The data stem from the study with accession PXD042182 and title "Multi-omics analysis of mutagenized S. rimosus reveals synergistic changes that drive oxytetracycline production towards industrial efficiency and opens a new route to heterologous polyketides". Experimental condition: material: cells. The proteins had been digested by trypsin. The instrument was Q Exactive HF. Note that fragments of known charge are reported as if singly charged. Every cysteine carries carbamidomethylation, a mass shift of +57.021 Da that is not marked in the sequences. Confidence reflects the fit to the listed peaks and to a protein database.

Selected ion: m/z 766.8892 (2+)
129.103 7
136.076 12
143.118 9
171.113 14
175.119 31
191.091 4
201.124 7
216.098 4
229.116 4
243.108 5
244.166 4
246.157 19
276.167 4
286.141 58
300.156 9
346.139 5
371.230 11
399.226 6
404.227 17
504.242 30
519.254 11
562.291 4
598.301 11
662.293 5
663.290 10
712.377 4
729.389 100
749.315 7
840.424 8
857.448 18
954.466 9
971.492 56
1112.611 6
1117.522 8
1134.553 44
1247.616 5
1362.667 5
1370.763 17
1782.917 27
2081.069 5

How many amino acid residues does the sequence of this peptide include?
The peptide is 13 residues long.

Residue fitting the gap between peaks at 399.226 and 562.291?
That is a gap of 163.065, so it matches tyrosine (Y) (residue mass 163.063).

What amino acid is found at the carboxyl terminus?
Arginine (R).

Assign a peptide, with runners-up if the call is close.
1. VADLYNQPIDQTR: secure, 99%

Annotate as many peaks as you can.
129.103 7 unassigned
136.076 12 immonium Y
143.118 9 a2
171.113 14 b2
175.119 31 y1
191.091 4 unassigned
201.124 7 unassigned
216.098 4 unassigned
229.116 4 unassigned
243.108 5 internal NQ
244.166 4 unassigned
246.157 19 unassigned
276.167 4 y2
286.141 58 b3
300.156 9 internal ADL
346.139 5 unassigned
371.230 11 a4
399.226 6 b4
404.227 17 y3
504.242 30 unassigned
519.254 11 y4
562.291 4 b5
598.301 11 unassigned
662.293 5 unassigned
663.290 10 unassigned
712.377 4 unassigned
729.389 100 y6
749.315 7 unassigned
840.424 8 y7-NH3
857.448 18 y7
954.466 9 y8-NH3
971.492 56 y8
1112.611 6 unassigned
1117.522 8 y9-NH3
1134.553 44 y9
1247.616 5 unassigned
1362.667 5 y11
1370.763 17 unassigned
1782.917 27 unassigned
2081.069 5 unassigned

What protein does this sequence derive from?
Major membrane protein I (mmpI4, A0ABY3Z6T5), residues 256 to 268.

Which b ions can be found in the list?
b2, b3, b4 and b5.

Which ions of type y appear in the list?
y1, y2, y3, y4, y6, y7, y8, y9 and y11.